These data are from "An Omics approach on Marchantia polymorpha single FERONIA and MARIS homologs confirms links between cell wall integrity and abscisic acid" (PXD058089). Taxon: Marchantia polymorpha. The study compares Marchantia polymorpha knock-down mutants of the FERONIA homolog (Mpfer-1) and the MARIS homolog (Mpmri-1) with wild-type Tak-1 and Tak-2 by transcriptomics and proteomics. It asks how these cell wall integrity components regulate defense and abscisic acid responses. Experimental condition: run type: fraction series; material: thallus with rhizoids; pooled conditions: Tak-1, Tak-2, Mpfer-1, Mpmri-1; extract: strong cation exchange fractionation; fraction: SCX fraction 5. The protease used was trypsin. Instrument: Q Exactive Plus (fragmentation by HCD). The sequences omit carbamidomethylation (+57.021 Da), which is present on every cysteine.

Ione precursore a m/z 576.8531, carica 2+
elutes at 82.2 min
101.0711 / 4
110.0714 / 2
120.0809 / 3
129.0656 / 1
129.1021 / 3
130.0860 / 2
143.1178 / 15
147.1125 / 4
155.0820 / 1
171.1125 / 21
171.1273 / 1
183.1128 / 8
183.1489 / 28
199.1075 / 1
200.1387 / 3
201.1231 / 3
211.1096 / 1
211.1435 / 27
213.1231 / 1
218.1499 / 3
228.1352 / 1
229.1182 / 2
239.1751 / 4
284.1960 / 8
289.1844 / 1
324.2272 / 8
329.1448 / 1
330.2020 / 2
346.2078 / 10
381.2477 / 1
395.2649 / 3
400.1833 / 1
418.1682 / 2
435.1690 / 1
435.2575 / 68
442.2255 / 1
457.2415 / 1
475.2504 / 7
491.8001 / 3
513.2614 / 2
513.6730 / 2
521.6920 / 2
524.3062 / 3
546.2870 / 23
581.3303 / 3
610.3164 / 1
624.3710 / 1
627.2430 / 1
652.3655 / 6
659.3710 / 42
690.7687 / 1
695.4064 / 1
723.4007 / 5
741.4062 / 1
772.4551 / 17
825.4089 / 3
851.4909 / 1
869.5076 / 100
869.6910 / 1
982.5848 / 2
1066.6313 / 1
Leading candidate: GLIPLLAEGAAK - almost certain
Elemental formula: C53H93N13O15
Precursor error: +0.2 ppm
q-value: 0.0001
Precursor neutral mass: 1151.692 Da
Explained peaks:
101.07 internal GA-CO
129.07 internal GA
129.10 y1-H2O
130.09 y1-NH3
143.12 a2
147.11 y1
171.11 b2
183.15 internal IP-CO
200.14 y2-H2O
201.12 y2-NH3
211.14 internal IP
218.15 y2
284.20 b3
289.18 y3
324.23 internal LIP
329.14 internal AEGA
346.21 y4
381.25 b4
395.26 internal PLLA
435.26 y9 2+
457.24 y5-H2O
475.25 y5
491.80 y10 2+
524.31 internal PLLAE
546.29 y6
581.33 internal PLLAEG
659.37 y7
772.46 y8
851.49 y9-H2O
869.51 y9
982.58 y10